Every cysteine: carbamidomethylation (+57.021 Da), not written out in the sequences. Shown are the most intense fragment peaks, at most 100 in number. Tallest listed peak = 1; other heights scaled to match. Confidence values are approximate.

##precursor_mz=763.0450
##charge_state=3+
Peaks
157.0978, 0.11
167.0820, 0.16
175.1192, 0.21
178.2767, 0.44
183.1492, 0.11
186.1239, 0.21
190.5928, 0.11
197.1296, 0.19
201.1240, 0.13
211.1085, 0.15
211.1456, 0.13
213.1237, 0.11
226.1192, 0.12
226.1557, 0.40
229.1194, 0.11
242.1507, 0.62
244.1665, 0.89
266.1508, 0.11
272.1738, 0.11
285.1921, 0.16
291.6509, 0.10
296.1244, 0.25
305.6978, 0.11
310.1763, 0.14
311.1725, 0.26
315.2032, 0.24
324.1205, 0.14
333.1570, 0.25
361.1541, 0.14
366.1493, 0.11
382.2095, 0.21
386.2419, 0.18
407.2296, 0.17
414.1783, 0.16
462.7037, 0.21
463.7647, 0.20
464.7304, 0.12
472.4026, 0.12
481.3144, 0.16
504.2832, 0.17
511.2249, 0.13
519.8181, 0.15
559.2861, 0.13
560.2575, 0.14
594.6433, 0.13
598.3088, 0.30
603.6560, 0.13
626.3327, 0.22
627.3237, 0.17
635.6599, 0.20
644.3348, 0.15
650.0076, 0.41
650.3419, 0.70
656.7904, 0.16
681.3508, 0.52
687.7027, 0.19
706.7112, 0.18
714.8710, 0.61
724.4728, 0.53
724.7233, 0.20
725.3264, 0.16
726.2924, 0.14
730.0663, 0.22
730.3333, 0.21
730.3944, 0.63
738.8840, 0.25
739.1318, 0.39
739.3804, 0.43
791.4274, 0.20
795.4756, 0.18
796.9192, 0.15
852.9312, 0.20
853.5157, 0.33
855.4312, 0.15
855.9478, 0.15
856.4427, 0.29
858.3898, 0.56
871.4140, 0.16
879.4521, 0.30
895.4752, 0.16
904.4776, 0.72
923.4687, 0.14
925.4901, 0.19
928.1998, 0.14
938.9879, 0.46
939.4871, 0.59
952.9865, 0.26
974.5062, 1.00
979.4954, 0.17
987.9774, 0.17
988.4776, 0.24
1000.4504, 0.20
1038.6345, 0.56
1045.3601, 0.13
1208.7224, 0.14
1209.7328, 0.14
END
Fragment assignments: 974.5062: y19-H3PO4²⁺, 244.1665: y2, 904.4776: y17²⁺, 730.3944: parent-H3PO4³⁺, 242.1507: b3, 939.4871: y18-H3PO4²⁺ isotope, 1038.6345: y10, 724.4728: y7, 938.9879: y18-H3PO4²⁺, 226.1557: y2-H2O, 853.5157: y8, 856.4427: y16²⁺ isotope, 315.2032: y3, 988.4776: y18²⁺ isotope, 382.2095: b5-H3PO4, 791.4274: y15²⁺, 386.2419: y4, 987.9774: y18²⁺, 895.4752: y17-H2O²⁺, 481.3144: int(PLKAA), 285.1921: int(VGK), 519.8181: y10²⁺, 855.9478: y16²⁺, 1209.7328: y12 isotope, 1208.7224: y12, 305.6978: y6-NH3²⁺
Call: AGLAS[Phospho]PEEEDAVGKEPLKAAPK (confidence 99%)
Modified residues: phosphorylation on S5
Share of listed intensity explained: 39%
Bonds covered: 12 of 21
Precursor neutral mass: 2286.113 Da

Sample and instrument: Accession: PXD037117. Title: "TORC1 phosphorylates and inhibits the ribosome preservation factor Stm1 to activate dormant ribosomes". Species in the dataset: Saccharomyces cerevisiae and Homo sapiens. Sample details: extract: phosphopeptides (Fe(III)-IMAC enrichment). Measured on Orbitrap Fusion Lumos.